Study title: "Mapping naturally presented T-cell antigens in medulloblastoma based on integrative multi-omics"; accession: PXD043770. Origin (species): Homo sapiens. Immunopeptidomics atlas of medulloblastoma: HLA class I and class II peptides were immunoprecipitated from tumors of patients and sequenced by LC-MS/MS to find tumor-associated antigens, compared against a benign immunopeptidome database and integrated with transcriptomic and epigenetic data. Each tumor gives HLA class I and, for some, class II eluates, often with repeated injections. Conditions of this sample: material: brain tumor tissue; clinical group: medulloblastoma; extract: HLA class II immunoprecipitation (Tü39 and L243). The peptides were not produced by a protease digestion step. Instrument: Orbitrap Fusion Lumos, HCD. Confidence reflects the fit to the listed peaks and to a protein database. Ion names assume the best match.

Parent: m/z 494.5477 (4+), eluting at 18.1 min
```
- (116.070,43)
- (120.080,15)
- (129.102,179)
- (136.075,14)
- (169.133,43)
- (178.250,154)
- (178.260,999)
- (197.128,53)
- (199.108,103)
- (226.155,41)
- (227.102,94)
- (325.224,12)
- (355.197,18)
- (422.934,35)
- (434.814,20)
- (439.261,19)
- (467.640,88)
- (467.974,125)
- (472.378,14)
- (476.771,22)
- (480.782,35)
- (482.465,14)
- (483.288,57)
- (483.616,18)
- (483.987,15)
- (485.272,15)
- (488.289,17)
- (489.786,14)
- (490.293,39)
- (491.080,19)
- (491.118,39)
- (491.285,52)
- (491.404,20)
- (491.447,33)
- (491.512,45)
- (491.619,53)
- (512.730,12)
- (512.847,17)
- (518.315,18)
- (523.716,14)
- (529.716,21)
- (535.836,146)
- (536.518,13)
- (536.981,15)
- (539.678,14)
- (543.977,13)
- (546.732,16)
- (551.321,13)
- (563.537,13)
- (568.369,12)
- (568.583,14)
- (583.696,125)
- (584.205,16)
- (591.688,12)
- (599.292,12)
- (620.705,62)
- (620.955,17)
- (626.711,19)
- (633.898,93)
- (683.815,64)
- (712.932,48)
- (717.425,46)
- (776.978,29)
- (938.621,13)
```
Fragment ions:
535.836	y(10)(2+)
583.696	y(17)(3+)
199.108	a(2)
227.102	b(2)
633.898	y(12)(2+)
712.932	y(14)(2+)
717.425	y(7)
490.293	p-NH3(4+)
422.934	y(12)(3+)
776.978	y(15)(2+)
439.261	b(13)(3+)
626.711	y(18)(3+)
355.197	b(7)(2+)
551.321	b(5)
325.224	internal PVK
Matches: {"PEPVKSAPVPKKGSKKAIN": "fairly high, 90%"}
Modifications: none
Molecular formula: C89H155N25O25
Calculated mass: 1974.1626 Da
Error: -0.5 ppm
Explained intensity: 24%
Bonds covered: 8 of 18
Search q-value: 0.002
Source protein: Histone H2B type 1-M (H2BC14, Q99879)
Location: 2-20
Measured neutral mass: 1974.162 Da
Order not fixed by the main ion series: P3-V4, S6-A7, P8-V9, P10-K12, S14-N19